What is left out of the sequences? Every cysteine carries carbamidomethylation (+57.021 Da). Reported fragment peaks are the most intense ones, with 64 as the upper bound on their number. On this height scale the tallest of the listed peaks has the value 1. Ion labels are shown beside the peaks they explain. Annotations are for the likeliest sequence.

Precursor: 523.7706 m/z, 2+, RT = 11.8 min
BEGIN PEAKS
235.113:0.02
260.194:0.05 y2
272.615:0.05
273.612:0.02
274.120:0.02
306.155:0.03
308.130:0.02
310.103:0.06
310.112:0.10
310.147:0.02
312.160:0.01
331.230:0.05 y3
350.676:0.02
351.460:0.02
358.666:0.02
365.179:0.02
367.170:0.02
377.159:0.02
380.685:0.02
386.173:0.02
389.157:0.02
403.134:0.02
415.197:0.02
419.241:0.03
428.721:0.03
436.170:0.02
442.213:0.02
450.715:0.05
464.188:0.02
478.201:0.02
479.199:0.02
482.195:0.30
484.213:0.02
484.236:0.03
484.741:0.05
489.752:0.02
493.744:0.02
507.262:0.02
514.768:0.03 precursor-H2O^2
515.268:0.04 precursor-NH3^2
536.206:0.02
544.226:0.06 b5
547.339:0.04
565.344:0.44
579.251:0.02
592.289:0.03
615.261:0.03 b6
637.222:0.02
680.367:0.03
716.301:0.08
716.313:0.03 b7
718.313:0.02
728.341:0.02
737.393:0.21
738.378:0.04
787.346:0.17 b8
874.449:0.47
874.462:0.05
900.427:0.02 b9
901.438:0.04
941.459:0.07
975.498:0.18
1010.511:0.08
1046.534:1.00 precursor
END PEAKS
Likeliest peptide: DEGELATALK
Confidence in the match: 90%
Alternatives: -
Modified residues: none
Formula: C44H75N11O18
Mass error: -2.4 ppm
Backbone bonds with an ion: 5 of 9
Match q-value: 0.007
Protein match: FAD-linked oxidoreductase (CCNA_01277, A0A0H3C651)
Position in protein: 69-78
Species: Caulobacter vibrioides

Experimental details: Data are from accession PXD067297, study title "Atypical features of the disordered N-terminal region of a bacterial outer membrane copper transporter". Organism of origin: Caulobacter vibrioides NA1000. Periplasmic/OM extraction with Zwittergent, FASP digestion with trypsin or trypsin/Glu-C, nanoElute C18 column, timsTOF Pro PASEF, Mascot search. Sample details: strain: NA1000; medium: PYE. The peptides result from digestion with trypsin. Data were collected on timsTOF Pro.